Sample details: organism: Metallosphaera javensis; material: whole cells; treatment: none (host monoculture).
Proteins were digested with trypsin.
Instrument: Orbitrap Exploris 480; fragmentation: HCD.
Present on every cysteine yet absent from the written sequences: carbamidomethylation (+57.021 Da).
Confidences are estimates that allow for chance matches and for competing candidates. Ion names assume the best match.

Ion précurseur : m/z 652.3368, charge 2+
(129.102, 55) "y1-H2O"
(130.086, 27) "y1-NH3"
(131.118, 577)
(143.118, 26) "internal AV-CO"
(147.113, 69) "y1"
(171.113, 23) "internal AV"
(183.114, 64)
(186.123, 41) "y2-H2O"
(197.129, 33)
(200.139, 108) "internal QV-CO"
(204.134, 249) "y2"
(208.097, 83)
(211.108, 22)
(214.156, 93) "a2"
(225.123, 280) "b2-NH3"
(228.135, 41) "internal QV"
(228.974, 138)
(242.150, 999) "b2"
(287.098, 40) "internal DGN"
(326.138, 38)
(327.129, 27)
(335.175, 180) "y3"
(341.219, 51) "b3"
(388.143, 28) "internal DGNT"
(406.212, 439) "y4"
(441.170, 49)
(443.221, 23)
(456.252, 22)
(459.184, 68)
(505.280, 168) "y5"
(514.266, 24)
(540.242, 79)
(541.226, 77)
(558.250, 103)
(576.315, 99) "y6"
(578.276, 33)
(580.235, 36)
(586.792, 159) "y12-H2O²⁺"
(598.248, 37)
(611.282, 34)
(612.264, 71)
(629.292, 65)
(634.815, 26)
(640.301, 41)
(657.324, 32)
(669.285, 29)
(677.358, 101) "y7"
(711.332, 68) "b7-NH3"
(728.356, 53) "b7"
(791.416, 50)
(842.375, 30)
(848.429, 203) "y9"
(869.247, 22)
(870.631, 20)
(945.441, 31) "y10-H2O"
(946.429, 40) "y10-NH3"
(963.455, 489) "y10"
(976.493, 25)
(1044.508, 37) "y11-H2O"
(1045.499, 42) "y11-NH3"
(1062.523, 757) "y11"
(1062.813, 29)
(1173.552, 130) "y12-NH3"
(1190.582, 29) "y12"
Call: IQVDGNTAVAMGK, probability 0.99
Modified residues: none; Chemical formula: C54H94N16O19S; Precursor error: -0.9 ppm; Measured neutral mass: 1302.659 Da